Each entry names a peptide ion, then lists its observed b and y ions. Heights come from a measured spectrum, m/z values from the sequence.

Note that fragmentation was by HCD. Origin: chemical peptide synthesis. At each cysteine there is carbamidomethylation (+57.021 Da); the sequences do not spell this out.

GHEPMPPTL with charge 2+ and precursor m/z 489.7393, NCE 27
'132.102': 35.9 <y1>
'195.088': 31.4 <b2>
'324.130': 64.6 <b3>
'325.142': 31.1 <b6^2+>
'373.668': 22.9 <b7^2+>
'421.183': 27.5 <b4>
'427.255': 63.8 <y4>
'552.224': 100.0 <b5>
'649.276': 37.4 <b6>

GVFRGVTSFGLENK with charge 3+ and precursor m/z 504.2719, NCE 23
'147.113': 2.0 <y1>
'157.097': 11.4 <b2>
'230.637': 0.2 <b4^2+>
'252.145': 2.1 <y4^2+>
'259.148': 0.9 <b5^2+>
'261.156': 9.2 <y2>
'280.656': 4.7 <y5^2+>
'308.682': 4.4 <b6^2+>
'354.190': 33.3 <y6^2+>
'359.206': 11.0 <b7^2+>
'390.198': 12.3 <y3>
'397.706': 12.5 <y7^2+>
'402.722': 8.6 <b8^2+>
'448.230': 11.4 <y8^2+>
'460.267': 4.1 <b4>
'476.256': 4.8 <b9^2+>
'503.282': 15.0 <y4>
'504.767': 5.2 <b10^2+>
'517.288': 2.5 <b5>
'560.304': 100.0 <y5>
'561.309': 24.7 <b11^2+>
'604.325': 2.6 <y11^2+>
'616.357': 22.1 <b6>
'625.830': 0.5 <b12^2+>
'677.859': 59.4 <y12^2+>
'682.852': 0.2 <b13^2+>
'707.372': 30.2 <y6>
'717.404': 15.7 <b7>
'794.404': 19.7 <y7>
'804.436': 25.8 <b8>
'895.452': 7.4 <y8>
'951.505': 2.6 <b9>
'1008.526': 3.0 <b10>
'1051.542': 0.3 <y10>

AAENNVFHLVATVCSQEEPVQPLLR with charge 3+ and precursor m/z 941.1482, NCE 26
'175.119': 11.1 <y1>
'288.203': 10.2 <y2>
'411.763': 20.1 <y7^2+>
'498.340': 56.2 <y4>
'548.283': 7.5 <b10^2+>
'626.398': 16.7 <y5>
'634.325': 10.7 <b12^2+>
'822.520': 100.0 <y7>
'951.562': 36.0 <y8>
'1080.605': 19.8 <y9>
'1095.558': 27.3 <b10>
'1166.595': 12.0 <b11>
'1267.643': 9.8 <b12>
'1366.711': 17.1 <b13>
'1455.726': 10.7 <y12>
'1526.742': 12.1 <b14>

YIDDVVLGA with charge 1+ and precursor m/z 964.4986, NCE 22
'260.160': 1.1 <y3>
'277.155': 2.0 <b2>
'359.229': 3.5 <y4>
'392.182': 2.7 <b3>
'458.297': 1.5 <y5>
'507.209': 12.3 <b4>
'573.324': 0.8 <y6>
'606.277': 46.5 <b5>
'688.351': 1.1 <y7>
'705.345': 100.0 <b6>
'818.429': 61.5 <b7>
'875.451': 21.0 <b8>

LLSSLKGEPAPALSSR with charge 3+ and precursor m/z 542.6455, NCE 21
'227.175': 23.7 <b2>
'262.151': 1.6 <y2>
'314.207': 1.9 <b3>
'315.682': 100.0 <y6^2+>
'349.183': 5.9 <y3>
'399.727': 9.9 <y8^2+>
'462.267': 10.7 <y4>
'463.271': 18.5 <b9^2+>
'498.790': 18.4 <b10^2+>
'533.304': 11.2 <y5>
'547.316': 4.1 <b11^2+>
'556.807': 1.8 <y11^2+>
'582.835': 1.9 <b12^2+>
'613.349': 2.5 <y12^2+>
'630.357': 52.3 <y6>
'656.865': 5.5 <y13^2+>
'700.381': 69.4 <y14^2+>
'701.394': 13.3 <y7>
'756.923': 7.6 <y15^2+>
'798.447': 2.3 <y8>
'996.572': 33.6 <b10>

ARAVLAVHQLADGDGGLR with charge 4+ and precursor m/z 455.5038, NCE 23
'173.116': 2.7 <y3^2+>
'175.119': 24.2 <y1>
'201.627': 10.4 <y4^2+>
'256.171': 2.1 <b5^2+>
'259.140': 10.1 <y5^2+>
'287.651': 7.2 <y6^2+>
'288.203': 24.7 <y2>
'345.224': 36.4 <y3>
'377.565': 2.2 <b11^3+>
'398.251': 22.7 <b4>
'402.246': 68.0 <y4>
'409.753': 9.9 <b8^2+>
'437.225': 2.7 <y9^2+>
'473.783': 85.9 <b9^2+>
'511.335': 8.2 <b5>
'517.273': 17.1 <y5>
'530.325': 100.0 <b10^2+>
'565.843': 54.4 <b11^2+>
'574.294': 13.9 <y6>
'623.357': 46.2 <b12^2+>
'651.867': 31.3 <b13^2+>
'681.441': 6.9 <b7>
'689.321': 13.1 <y7>
'709.381': 9.7 <b14^2+>
'766.402': 2.7 <b16^2+>

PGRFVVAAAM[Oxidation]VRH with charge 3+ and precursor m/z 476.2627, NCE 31
'155.081': 1.7 <b2>
'156.077': 73.0 <y1>
'206.127': 4.0 <y3^2+>
'229.629': 5.2 <b4^2+>
'279.163': 76.4 <b5^2+>
'279.644': 5.5 <y4^2+>
'311.183': 7.9 <b3>
'312.178': 19.7 <y2>
'315.163': 40.3 <y5^2+>
'328.698': 72.9 <b6^2+>
'350.682': 37.4 <y6^2+>
'364.216': 77.1 <b7^2+>
'386.200': 24.1 <y7^2+>
'399.735': 37.9 <b8^2+>
'411.246': 49.6 <y3>
'435.253': 14.8 <b9^2+>
'458.251': 10.6 <b4>
'508.771': 3.9 <b10^2+>
'557.319': 100.0 <b5>
'558.282': 57.1 <y4>
'629.319': 80.6 <y5>
'636.356': 73.8 <b12^2+>
'636.853': 25.1 <y11^2+>
'656.388': 67.8 <b6>
'665.364': 11.4 <y12^2+>
'700.356': 65.7 <y6>
'727.425': 72.8 <b7>
'771.393': 55.7 <y7>
'798.462': 37.1 <b8>
'869.499': 12.5 <b9>
'1016.535': 2.0 <b10>

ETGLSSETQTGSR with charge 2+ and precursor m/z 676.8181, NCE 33
'175.119': 24.1 <y1>
'231.098': 9.4 <b2>
'288.119': 22.5 <b3>
'319.172': 11.8 <y3>
'420.220': 22.4 <y4>
'548.279': 15.1 <y5>
'649.326': 30.1 <y6>
'778.369': 43.0 <y7>
'865.401': 75.4 <y8>
'952.433': 100.0 <y9>
'1065.517': 12.5 <y10>
'1122.539': 15.7 <y11>

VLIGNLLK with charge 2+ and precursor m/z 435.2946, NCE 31
'147.113': 7.1 <y1>
'213.160': 31.3 <b2>
'260.197': 8.4 <y2>
'329.218': 2.1 <y6^2+>
'373.281': 2.5 <y3>
'487.324': 3.0 <y4>
'544.345': 37.2 <y5>
'657.429': 100.0 <y6>
'770.513': 26.5 <y7>

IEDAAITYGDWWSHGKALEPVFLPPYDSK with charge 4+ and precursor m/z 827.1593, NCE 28
'147.113': 3.2 <y1>
'234.145': 8.0 <y2>
'243.134': 25.8 <b2>
'349.172': 1.5 <y3>
'353.674': 9.5 <y6^2+>
'358.161': 19.6 <b3>
'429.198': 5.9 <b4>
'500.235': 15.0 <b5>
'512.235': 1.7 <y4>
'581.811': 7.3 <y10^2+>
'609.288': 9.7 <y5>
'613.319': 3.4 <b6>
'706.341': 100.0 <y6>
'714.367': 2.2 <b7>
'819.425': 12.3 <y7>
'830.951': 1.8 <y15^2+>
'864.757': 1.7 <y22^3+>
'898.439': 2.9 <y23^3+>
'951.444': 1.9 <b17^2+>
'966.493': 14.9 <y8>
'983.492': 2.0 <y26^3+>
'1036.036': 2.2 <y18^2+>
'1065.562': 3.7 <y9>
'1129.076': 2.7 <y19^2+>
'1162.614': 16.1 <y10>
'1186.589': 1.9 <y20^2+>
'1215.100': 3.3 <y21^2+>
'1244.103': 1.4 <b22^2+>
'1291.657': 2.0 <y11>
'1296.632': 2.8 <y22^2+>
'1347.155': 7.3 <y23^2+>
'1403.697': 2.8 <y24^2+>
'1645.728': 1.2 <b14>